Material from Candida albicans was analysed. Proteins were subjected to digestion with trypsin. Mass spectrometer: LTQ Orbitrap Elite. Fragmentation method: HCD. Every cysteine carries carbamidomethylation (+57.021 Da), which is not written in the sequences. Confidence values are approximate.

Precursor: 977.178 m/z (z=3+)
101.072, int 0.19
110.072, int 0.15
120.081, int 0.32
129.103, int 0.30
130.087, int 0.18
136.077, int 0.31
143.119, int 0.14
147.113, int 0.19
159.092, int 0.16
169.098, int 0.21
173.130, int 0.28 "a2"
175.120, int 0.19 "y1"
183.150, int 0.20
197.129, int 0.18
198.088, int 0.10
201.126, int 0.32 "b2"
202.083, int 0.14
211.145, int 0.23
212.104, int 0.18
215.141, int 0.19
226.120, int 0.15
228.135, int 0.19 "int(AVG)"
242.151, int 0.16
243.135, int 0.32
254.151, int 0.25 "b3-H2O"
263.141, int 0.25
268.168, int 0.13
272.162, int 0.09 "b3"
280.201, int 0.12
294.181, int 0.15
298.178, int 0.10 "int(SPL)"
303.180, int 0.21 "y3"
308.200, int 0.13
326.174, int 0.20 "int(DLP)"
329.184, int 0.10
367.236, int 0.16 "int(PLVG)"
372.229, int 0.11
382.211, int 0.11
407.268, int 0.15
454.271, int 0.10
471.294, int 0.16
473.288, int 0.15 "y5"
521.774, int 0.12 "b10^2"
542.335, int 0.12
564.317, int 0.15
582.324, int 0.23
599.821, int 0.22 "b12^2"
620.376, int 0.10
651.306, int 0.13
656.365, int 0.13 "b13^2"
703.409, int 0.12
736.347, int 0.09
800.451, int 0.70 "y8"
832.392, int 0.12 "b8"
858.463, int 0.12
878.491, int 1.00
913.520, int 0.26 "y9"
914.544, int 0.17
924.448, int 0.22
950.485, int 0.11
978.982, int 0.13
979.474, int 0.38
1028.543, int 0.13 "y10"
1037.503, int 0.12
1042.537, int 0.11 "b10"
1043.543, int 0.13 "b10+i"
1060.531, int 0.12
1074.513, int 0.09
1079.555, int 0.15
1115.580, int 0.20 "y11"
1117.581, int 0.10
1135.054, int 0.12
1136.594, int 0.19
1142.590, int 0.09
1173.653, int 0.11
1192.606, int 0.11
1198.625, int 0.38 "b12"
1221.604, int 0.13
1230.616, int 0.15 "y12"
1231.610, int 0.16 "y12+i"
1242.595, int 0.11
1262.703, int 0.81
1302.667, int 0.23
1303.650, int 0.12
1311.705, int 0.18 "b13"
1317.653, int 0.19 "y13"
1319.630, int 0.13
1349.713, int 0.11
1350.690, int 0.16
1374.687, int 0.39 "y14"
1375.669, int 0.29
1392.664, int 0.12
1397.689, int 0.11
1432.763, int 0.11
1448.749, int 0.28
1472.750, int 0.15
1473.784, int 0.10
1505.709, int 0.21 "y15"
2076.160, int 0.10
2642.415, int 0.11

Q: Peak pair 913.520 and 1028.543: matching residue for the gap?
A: gap=115.023; residue=aspartate (D); residue mass=115.027

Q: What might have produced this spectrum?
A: {"SLATDKESPLVGIIMGSDSDLPVMAVGAR": 0.99}

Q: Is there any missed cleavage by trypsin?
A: 1; cleavage was missed after K6.

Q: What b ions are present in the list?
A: b2, b3, b8, b10, b12 and b13.

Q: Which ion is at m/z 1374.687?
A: m/z 1374.687 is labelled y14, which refers to the last 14 residues (GSDSDLPVMAVGAR), charge 1+.